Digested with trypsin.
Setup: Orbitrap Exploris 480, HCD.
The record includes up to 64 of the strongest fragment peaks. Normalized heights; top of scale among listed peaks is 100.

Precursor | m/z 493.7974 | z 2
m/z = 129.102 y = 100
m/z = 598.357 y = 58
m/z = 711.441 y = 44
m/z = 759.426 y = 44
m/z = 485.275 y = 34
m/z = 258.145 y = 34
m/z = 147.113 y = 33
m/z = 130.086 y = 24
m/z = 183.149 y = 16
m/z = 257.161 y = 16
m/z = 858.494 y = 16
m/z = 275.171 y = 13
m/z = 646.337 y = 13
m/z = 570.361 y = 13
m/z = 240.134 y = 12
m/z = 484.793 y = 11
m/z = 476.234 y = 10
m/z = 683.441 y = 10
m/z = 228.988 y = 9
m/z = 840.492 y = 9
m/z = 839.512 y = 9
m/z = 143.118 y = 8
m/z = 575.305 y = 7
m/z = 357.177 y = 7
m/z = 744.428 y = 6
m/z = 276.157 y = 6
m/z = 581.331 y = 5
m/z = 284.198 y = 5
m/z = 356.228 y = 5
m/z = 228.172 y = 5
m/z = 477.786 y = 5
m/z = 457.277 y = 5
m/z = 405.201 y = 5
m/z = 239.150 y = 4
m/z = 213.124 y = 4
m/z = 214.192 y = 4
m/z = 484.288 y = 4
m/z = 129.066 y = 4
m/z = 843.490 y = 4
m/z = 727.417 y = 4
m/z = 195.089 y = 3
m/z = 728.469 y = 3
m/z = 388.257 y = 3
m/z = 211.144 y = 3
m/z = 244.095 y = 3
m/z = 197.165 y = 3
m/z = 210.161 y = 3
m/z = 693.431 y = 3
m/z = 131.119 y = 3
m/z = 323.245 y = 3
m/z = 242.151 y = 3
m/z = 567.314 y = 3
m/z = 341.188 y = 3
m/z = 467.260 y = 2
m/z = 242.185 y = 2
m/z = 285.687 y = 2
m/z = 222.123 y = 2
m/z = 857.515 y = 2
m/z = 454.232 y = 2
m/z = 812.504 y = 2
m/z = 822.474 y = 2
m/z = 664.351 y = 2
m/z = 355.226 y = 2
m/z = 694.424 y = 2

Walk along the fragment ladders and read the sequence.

Precursor record: m/z 493.7974 | charge 2+ | neutral mass 985.580 Da.

y ladder as read from the C-terminus, with water plus a proton (19.018) as the base:
y1 147.113: +128.095 = K
y2 276.157: +129.044 = E
y3 405.201: +129.044 = E
y4 476.234: +71.033 = A
y5 575.305: +99.071 = V
y6 646.337: +71.032 = A
y7 759.426: +113.089 = L/I
y8 858.494: +99.068 = V
MH+ minus the last y ion: 128.09 = K

We read the b series from the N-terminus, starting from a proton (1.007):
b2 228.172: +227.165 = a gap that could be K + V
b(n) 711.441: +483.269 = a gap, not read here
b(n) 840.492: +129.051 = E
From the end of the b ladder to the whole peptide (MH+, less water): 128.08 = K

Peptide matched to the spectrum: KVLAVAEEK, computed mass 985.581 Da. Caveat: nothing in these steps tells L from I.

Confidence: 0.99
Annotation:
- y1-18, 129.102
- b7, 711.441
- y7, 759.426
- y2-18, 258.145
- y1, 147.113
- y1-17, 130.086
- y8, 858.494
- y6, 646.337
- p-18^2, 484.793
- y4, 476.234
- a7, 683.441
- b8, 840.492
- y5, 575.305
- y2, 276.157
- int VLA, 284.198
- b7^2, 356.228
- b2, 228.172
- y3, 405.201
- b2-17, 211.144
- b2-18, 210.161
- b7-18, 693.431
- b3-18, 323.245
- int AVA, 242.151
- b8-18, 822.474
- b7-17, 694.424